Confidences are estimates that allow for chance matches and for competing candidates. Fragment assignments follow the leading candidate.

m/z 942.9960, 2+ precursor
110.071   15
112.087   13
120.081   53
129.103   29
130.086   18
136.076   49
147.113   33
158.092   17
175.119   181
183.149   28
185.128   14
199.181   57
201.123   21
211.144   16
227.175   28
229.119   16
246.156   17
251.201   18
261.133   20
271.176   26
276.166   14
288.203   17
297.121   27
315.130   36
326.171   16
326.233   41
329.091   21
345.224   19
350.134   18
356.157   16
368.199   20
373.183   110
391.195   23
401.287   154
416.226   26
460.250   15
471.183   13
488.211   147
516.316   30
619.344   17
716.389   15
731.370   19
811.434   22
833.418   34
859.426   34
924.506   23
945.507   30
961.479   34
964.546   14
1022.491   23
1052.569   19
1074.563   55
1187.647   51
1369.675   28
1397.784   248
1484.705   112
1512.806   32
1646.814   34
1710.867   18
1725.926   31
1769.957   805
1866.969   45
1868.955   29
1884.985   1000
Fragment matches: [(175.119, "y1"), (288.203, "y2"), (401.287, "y3"), (516.316, "y4"), (833.418, "y7"), (961.479, "y8"), (1074.563, "y9"), (1187.647, "y10"), (1397.784, "y12"), (1512.806, "y13"), (1769.957, "y15"), (373.183, "b3"), (488.211, "b4"), (811.434, "b7"), (1052.569, "b9"), (1369.675, "b12"), (1484.705, "b13"), (1710.867, "b15"), (158.092, "y1-NH3"), (271.176, "y2-NH3"), (356.157, "b3-NH3"), (471.183, "b4-NH3"), (1884.985, "p"), (183.149, "PI-CO internal"), (199.181, "IL-CO internal"), (201.123, "DI-CO internal"), (211.144, "PI internal"), (227.175, "IL internal"), (229.119, "DI internal"), (326.171, "DPI internal"), (112.087, "immonium R-NH3")]
Peptide candidates: {"DTRDPILLQMGEDILR": 0.99}
Calculated monoisotopic mass: 1883.9775 Da
Precursor error: -0.0 ppm
Intensity explained: 80%
Cleavages seen: 11 of 15
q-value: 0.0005
Observed mass: 1883.977 Da
Stretches of unproven order: T2-R3, P5-I6, M10-E12

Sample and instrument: Organisms in this study: Spodoptera frugiperda and Trichoplusia ni. Recorded for this sample: strain: Sf21; material: cells; extract: tryptic peptides, high pH reversed-phase prefractionated; method: MaxQuant Andromeda peak list, HCD FTMS. Proteolysis: trypsin. Processing: isotope clusters collapsed and converted to charge 1; other peaks left as measured.